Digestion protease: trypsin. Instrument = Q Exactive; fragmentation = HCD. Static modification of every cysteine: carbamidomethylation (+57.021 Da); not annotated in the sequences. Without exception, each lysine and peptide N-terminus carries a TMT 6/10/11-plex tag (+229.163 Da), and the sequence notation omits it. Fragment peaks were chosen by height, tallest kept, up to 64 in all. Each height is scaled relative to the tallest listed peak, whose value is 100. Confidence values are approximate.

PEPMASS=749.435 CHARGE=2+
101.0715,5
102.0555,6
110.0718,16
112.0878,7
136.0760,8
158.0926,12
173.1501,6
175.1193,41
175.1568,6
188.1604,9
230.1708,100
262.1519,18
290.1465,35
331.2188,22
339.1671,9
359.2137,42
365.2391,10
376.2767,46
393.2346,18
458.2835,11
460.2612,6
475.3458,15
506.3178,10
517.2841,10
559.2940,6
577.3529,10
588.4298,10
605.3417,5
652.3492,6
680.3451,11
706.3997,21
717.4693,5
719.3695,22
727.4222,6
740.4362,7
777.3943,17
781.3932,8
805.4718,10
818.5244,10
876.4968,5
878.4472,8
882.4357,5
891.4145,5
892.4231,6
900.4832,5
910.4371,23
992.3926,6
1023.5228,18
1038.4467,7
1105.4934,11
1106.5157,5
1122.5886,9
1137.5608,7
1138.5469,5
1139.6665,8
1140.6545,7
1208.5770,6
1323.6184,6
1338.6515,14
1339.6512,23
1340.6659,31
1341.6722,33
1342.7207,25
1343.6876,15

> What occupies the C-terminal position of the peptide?
K, that is, lysine.

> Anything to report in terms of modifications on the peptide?
No modification to report.

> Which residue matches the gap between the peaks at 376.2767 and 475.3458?
They sit 99.0691 apart, and that matches valine (V) (residue mass 99.0684).

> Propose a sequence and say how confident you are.
ETGYTELVK (99%)

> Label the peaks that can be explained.
376.2767 -> y1; 475.3458 -> y2; 588.4298 -> y3; 717.4693 -> y4; 818.5244 -> y5; 359.2137 -> b1; 460.2612 -> b2; 517.2841 -> b3; 680.3451 -> b4; 781.3932 -> b5; 910.4371 -> b6; 1023.5228 -> b7; 1122.5886 -> b8; 892.4231 -> b6-H2O; 331.2188 -> a1; 652.3492 -> a4; 102.0555 -> imm E; 136.0760 -> imm Y; 230.1708 -> tag ion

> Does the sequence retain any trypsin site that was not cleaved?
No missed cleavages.

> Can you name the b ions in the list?
b1, b2, b3, b4, b5, b6, b7 and b8.

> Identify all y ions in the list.
y1, y2, y3, y4 and y5.